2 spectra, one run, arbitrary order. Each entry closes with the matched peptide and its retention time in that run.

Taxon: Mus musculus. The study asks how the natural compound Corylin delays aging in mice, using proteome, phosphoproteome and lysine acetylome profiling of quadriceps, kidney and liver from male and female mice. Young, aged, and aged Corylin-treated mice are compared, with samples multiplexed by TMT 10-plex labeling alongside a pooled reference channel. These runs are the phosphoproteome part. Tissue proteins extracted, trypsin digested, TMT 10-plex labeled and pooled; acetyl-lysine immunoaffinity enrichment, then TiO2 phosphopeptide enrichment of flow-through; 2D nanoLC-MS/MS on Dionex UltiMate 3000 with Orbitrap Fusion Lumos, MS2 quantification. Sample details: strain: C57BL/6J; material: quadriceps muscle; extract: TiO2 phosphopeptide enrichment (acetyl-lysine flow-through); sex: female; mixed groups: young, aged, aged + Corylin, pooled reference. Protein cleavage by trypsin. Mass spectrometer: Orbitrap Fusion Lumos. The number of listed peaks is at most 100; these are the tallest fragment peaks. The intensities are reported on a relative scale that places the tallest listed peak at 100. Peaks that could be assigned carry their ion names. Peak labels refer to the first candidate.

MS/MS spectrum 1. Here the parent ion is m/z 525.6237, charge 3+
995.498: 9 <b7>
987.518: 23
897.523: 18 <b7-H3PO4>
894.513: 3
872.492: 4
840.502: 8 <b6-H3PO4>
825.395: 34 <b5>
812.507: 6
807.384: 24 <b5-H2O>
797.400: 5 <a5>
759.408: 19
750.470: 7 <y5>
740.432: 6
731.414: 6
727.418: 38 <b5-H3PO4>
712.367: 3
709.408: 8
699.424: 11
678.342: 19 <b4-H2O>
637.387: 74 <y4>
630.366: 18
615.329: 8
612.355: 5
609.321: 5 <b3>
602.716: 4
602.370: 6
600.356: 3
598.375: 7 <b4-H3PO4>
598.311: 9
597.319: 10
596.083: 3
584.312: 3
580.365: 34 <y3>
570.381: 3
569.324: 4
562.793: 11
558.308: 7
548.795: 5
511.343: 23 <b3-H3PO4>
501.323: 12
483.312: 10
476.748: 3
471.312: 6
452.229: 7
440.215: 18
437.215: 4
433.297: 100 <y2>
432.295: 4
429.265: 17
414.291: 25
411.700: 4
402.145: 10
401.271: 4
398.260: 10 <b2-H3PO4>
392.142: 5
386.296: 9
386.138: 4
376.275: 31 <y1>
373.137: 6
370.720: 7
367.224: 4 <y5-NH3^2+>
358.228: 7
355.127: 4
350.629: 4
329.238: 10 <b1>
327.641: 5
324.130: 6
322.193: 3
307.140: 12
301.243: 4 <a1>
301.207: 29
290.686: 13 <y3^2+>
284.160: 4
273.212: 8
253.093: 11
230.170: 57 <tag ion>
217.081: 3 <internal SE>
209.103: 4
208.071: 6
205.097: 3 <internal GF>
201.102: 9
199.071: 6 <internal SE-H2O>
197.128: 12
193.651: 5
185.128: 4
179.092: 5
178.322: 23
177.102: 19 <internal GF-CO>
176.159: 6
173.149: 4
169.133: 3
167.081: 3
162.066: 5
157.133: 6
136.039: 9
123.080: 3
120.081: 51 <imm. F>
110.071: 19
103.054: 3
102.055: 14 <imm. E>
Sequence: [+229.1629]-VS[+79.9663]LSEIGFGK[+229.1629] [99%]
Eluted at 69.0 min

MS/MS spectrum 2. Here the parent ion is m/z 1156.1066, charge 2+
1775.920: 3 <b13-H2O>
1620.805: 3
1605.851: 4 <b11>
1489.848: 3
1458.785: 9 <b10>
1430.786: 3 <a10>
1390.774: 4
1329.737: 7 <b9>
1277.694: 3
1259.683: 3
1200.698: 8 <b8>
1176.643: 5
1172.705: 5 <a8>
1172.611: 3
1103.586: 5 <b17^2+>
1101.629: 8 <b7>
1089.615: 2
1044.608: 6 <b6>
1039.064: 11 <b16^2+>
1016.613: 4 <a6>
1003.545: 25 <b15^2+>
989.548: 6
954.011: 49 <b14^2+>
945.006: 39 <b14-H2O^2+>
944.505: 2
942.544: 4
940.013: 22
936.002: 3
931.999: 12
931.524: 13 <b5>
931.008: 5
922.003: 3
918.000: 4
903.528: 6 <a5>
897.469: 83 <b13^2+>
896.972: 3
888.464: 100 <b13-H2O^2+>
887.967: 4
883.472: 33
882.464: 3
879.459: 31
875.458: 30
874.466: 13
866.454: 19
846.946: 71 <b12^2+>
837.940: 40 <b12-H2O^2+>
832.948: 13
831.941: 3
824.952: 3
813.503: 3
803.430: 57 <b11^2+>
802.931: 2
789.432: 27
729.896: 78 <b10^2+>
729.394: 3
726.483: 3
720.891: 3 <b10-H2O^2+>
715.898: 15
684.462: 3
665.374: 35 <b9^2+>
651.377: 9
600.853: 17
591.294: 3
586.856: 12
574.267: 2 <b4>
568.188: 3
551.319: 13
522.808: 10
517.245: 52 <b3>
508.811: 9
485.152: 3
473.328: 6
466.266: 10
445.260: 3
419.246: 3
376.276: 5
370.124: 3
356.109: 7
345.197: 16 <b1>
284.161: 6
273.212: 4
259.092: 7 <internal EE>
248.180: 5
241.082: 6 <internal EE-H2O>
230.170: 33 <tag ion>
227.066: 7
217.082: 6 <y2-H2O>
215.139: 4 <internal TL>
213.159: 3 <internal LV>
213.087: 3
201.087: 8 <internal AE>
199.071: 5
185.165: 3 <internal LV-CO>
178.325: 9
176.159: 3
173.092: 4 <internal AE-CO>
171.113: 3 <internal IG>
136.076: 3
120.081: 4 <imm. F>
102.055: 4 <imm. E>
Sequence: [+229.1629]-DGDGK[+229.1629]IGVEEFSTLVAES [99%]
Eluted at 72.1 min